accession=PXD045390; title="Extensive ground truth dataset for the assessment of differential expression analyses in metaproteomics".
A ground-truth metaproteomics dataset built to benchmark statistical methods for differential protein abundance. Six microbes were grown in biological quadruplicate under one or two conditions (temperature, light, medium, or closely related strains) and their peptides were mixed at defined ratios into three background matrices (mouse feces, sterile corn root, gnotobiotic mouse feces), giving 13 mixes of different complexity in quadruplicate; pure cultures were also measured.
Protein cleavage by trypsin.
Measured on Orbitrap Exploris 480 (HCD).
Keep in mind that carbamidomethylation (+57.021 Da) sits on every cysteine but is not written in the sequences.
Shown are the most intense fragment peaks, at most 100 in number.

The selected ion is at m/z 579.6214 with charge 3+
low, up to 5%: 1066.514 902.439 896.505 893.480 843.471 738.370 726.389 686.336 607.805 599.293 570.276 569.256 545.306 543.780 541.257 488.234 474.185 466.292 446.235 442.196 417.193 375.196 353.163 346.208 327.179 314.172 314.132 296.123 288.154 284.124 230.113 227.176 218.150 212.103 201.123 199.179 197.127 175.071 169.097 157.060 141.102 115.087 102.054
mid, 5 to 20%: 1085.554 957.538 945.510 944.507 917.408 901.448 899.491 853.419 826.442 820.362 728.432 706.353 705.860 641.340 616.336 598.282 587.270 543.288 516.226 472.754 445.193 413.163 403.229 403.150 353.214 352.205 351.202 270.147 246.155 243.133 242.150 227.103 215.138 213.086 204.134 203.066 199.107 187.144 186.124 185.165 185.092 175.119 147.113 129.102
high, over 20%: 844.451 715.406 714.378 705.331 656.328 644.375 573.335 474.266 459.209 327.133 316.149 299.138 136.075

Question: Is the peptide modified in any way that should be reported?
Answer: No, nothing to report.

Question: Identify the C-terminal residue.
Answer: Arginine (R).

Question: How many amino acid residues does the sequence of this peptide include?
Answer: It has 15 residues.

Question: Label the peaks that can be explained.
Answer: 175.119 [y1 +R] | 246.155 [y2 +A] | 375.196 [y3 +E] | 714.378 [y6 +PIE] | 899.491 [y8 +GK] | 1085.554 [y10 +GE] | 543.288 [y10 2+] | 607.805 [y11 2+ +E] | 656.328 [y12 2+ +P] | 705.860 [y13 2+ +V] | 327.133 [b2 +YY] | 599.293 [y11-NH3 2+] | 299.138 [a2] | 284.124 [int. PEG] | 413.163 [int. PEGE] | 598.282 [int. PEGEGK] | 102.054 [imm(E)] | 136.075 [imm(Y)]

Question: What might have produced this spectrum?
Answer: {"YYVPEGEGKPIEEAR": "99%"}
Probable co-eluting peptide: SDIEAAVAGGAAK (2+), giving 147.113 [y1] | 203.066 [b2] | 218.150 [y2] | 316.149 [b3] | 346.208 [y4] | 403.229 [y5] | 445.193 [b4] | 474.266 [y6] | 516.226 [b5] | 573.335 [y7] | 644.375 [y8] | 686.336 [b7] | 715.406 [y9] | 844.451 [y10] | 957.538 [y11]